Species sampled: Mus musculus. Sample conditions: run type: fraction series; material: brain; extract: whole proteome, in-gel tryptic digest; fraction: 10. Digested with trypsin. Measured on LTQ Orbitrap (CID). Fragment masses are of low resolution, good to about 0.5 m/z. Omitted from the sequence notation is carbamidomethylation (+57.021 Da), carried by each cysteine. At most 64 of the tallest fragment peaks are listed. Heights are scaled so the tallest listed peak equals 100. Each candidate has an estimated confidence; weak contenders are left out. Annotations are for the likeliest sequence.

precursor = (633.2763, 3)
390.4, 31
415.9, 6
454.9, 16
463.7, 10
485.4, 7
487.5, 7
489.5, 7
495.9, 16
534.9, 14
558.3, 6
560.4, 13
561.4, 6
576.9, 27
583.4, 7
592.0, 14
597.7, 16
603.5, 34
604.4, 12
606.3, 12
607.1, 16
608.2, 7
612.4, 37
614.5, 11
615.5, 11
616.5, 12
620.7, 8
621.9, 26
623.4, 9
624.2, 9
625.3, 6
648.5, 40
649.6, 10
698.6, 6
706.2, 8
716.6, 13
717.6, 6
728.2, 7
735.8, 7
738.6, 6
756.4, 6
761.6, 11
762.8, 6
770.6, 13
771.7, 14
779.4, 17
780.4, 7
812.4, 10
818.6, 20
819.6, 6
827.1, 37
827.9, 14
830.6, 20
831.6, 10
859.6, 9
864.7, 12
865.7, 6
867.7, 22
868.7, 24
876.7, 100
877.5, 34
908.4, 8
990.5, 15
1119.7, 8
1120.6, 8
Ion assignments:
603.5: y5
716.6: y6 +L
830.6: y7 +N
415.9: y7++
990.5: y8 +C
495.9: y8++
1119.7: y9 +E
560.4: y9++
485.4: b4
779.4: b6 +FM[+15.9949]
390.4: b6++
908.4: b7 +E
454.9: b7++
534.9: b8++ +C
592.0: b9++ +N
648.5: b10++ +L
770.6: b12++ +DE
827.1: b13++ +L
876.7: b14++ +V
867.7: b14-H2O++
604.4: y5 M+1
717.6: y6 M+1
780.4: b6 M+1
831.6: y7 M+1
Interpretation: HMSEFM[+15.9949]ECNLDELVK
Probability: 75%
Other possibilities: HM[+15.9949]SEFMECNLDELVK [25%]
The doubt is over which residue is modified.
Protein's organism: Mus musculus | Neutral mass: 1896.807 Da